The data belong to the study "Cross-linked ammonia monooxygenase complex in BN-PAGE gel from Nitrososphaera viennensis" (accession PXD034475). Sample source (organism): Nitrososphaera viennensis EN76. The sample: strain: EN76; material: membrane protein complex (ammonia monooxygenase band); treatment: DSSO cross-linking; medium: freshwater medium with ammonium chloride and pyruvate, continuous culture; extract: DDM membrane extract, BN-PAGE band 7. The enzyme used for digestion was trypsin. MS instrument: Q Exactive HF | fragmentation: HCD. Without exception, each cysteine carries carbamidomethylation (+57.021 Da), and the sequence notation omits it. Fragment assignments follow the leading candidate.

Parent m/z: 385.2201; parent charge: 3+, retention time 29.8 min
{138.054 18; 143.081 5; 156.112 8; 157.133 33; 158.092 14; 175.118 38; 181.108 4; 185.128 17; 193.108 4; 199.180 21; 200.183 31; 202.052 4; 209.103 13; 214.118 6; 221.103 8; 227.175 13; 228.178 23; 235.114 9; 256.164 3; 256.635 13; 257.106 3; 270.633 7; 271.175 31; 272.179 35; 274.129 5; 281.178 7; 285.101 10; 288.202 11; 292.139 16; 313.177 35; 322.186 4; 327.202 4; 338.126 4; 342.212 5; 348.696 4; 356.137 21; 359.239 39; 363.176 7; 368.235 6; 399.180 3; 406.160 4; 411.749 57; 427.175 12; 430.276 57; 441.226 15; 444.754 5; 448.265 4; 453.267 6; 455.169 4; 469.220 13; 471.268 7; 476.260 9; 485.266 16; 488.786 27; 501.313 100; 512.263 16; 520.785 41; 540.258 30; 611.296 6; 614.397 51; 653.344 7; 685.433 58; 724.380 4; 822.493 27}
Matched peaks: y1 = 175.118, y2 = 288.202, y3 = 359.239, y4 = 430.276, y5 = 501.313, y6 = 614.397, y7 = 685.433, y8 = 822.493, y8 2+ = 411.749, y9 2+ = 485.266, y10 2+ = 520.785, b2 = 185.128, b4 = 469.220, b4 2+ = 235.114, b5 = 540.258, b5 2+ = 270.633, b6 = 653.344, b7 = 724.380, y1-NH3 = 158.092, y2-NH3 = 271.175, y3-NH3 = 342.212, y9-CH4SO 2+ = 453.267, y10-CH4SO 2+ = 488.786, b5-CH4SO = 476.260, a2 = 157.133, a4 = 441.226, a5 = 512.263, AA internal = 143.081, HA-CO internal = 181.108, HA internal = 209.103, AAA internal = 214.118, AIA internal = 256.164, M[Oxidation]H-CO internal = 257.106, M[Oxidation]H internal = 285.101, HAI internal = 322.186, AIAA internal = 327.202, AM[Oxidation]H internal = 356.137, AM[Oxidation]HA internal = 427.175
Call: LAM[Oxidation]HAIAAAIR
Probability correct: 99%
Explained intensity: 74%; Bonds covered: 10 of 10; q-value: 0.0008; Protein: Proteasome subunit beta (psmB2, A0A060HI51); Residues: 175-185; Taxon: Nitrososphaera viennensis; Precursor neutral mass: 1152.638 Da; Order not fixed by the main ion series: none